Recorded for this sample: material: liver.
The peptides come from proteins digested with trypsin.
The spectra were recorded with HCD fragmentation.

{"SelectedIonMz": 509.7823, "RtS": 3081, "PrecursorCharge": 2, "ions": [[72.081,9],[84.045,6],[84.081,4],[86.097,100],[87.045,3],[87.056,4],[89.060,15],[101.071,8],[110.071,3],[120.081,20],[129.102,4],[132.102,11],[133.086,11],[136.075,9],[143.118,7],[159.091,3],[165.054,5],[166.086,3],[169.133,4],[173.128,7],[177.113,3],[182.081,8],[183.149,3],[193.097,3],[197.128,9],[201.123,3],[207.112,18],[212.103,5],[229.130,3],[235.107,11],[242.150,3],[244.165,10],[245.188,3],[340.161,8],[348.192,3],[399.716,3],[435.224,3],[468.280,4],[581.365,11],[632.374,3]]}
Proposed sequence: SFLSPNQIL
Confidence in the match: low, 60%
Competing matches: another sequence or form (low, 40%)
Peaks accounted for:
imm L/I: 86.10
imm F: 120.08
a2: 207.11
y1: 132.10
b2: 235.11
internal PNQ: 340.16
imm Q: 101.07
internal LS-CO: 173.13
imm Q-NH3: 84.05
internal PN: 212.10
imm N: 87.06
internal LS: 201.12
b4: 435.22
y2: 245.19
internal QI: 242.15
b3: 348.19